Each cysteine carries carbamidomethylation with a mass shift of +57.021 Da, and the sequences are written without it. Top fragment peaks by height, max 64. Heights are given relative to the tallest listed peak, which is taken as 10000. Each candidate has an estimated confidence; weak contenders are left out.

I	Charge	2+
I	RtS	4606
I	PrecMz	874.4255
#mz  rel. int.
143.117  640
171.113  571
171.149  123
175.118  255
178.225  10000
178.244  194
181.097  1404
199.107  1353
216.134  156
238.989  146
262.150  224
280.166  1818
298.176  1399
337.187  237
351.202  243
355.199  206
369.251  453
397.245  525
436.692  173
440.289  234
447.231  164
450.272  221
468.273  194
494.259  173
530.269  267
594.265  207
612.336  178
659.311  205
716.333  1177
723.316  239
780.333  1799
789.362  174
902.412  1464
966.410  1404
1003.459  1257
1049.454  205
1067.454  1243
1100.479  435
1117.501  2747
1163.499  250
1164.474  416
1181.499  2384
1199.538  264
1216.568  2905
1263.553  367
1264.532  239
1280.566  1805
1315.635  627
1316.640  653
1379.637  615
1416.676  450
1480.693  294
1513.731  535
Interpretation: GIPTVVNTWGEM[Oxidation]NASR
Estimated probability: 99%
Mods: oxidation on M12
Formula: C74H118N22O25S
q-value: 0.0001
Order not shown by the fragments: G1-I2, N13-A14
Annotation:
- 143.12: a2
- 171.11: b2
- 175.12: y1
- 262.15: y2
- 280.17: PTV-H2O internal
- 298.18: PTV internal
- 351.20: b4-H2O
- 397.25: PTVV internal
- 447.23: y4
- 450.27: b5-H2O
- 530.27: y5-CH4SO
- 594.27: y5
- 612.34: PTVVNT internal
- 659.31: y6-CH4SO
- 716.33: y7-CH4SO
- 723.32: y6
- 780.33: y7
- 789.36: y14^2
- 902.41: y8-CH4SO
- 966.41: y8
- 1003.46: y9-CH4SO
- 1049.45: y9-H2O
- 1067.45: y9
- 1117.50: y10-CH4SO
- 1163.50: y10-H2O
- 1164.47: y10-NH3
- 1181.50: y10
- 1216.57: y11-CH4SO
- 1263.55: y11-NH3
- 1280.57: y11
- 1315.64: y12-CH4SO
- 1316.64: y12-CH4SO iso1
- 1379.64: y12
- 1416.68: y13-CH4SO
- 1480.69: y13
- 1513.73: y14-CH4SO

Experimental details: The analysed material came from Arabidopsis thaliana. The digestion used trypsin. The data were collected using HCD fragmentation.